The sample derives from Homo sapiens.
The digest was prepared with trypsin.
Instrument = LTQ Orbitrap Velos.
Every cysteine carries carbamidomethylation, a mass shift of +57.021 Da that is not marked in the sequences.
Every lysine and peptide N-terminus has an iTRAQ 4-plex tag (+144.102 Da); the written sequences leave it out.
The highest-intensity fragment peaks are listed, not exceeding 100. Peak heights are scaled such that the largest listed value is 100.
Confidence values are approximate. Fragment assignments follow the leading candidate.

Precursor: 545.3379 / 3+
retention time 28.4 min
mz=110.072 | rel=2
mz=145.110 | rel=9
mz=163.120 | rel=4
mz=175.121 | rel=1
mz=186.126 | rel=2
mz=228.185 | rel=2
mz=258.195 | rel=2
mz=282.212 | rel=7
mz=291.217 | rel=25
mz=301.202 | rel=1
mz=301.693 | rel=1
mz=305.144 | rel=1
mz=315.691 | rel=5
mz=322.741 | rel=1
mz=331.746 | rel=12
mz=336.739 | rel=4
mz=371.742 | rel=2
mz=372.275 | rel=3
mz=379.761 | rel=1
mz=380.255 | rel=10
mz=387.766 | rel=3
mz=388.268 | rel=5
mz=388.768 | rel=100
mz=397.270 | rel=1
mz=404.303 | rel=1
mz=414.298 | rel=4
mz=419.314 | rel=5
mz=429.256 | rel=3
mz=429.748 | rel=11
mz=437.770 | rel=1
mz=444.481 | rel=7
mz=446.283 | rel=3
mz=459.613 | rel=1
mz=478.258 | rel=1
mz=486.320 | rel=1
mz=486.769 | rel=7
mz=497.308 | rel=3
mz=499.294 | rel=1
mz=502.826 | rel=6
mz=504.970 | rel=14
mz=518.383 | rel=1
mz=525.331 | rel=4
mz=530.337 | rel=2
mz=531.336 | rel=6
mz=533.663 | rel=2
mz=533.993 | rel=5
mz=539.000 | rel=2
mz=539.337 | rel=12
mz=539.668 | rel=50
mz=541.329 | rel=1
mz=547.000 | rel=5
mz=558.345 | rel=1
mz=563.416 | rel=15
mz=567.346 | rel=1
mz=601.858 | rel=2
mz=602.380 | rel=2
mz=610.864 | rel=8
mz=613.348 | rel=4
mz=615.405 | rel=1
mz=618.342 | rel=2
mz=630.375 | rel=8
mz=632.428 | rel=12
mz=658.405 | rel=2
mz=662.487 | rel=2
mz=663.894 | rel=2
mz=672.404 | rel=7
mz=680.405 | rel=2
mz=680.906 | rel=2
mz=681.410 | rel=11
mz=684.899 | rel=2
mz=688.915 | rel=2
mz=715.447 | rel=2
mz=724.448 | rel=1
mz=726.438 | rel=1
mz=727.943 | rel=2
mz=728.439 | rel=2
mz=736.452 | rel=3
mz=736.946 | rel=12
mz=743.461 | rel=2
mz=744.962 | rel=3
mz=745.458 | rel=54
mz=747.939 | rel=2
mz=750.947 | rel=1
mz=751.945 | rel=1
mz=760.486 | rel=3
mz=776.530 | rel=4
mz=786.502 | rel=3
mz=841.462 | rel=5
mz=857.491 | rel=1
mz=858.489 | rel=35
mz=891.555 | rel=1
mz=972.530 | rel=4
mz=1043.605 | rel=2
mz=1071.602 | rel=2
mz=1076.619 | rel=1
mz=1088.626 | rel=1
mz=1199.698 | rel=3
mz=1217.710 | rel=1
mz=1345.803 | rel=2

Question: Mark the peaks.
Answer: y1 at 291.217, y2 at 563.416, y2^2 at 282.212, y3 at 662.487, y3^2 at 331.746, y4 at 776.530, y4^2 at 388.768, y5 at 891.555, y5^2 at 446.283, y6^2 at 502.826, y7^2 at 567.346, y8^2 at 610.864, y9^2 at 688.915, y9^3 at 459.613, b1 at 258.195, b2 at 414.298, b4 at 630.375, b4^2 at 315.691, b5 at 743.461, b6 at 858.489, b6^2 at 429.748, b7 at 972.530, b7^2 at 486.769, b8 at 1071.602, b9^2 at 672.404, y4-NH3^2 at 380.255, y5-NH3^2 at 437.770, y7-H2O^2 at 558.345, y8-H2O^2 at 601.858, y9-NH3^2 at 680.405, b2-NH3 at 397.270, b4-NH3 at 613.348, b5-NH3 at 726.438, b6-NH3 at 841.462, b7-NH3^2 at 478.258, b9-NH3^2 at 663.894, a4 at 602.380, a8 at 1043.605, precursor-H2O^3 at 539.337, precursor-NH3^3 at 539.668, internal VK at 372.275, internal NVK at 486.320, whole tag at 145.110, y9-NH3^2+i at 680.906

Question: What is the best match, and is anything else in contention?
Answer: LRSEIDNVKK - high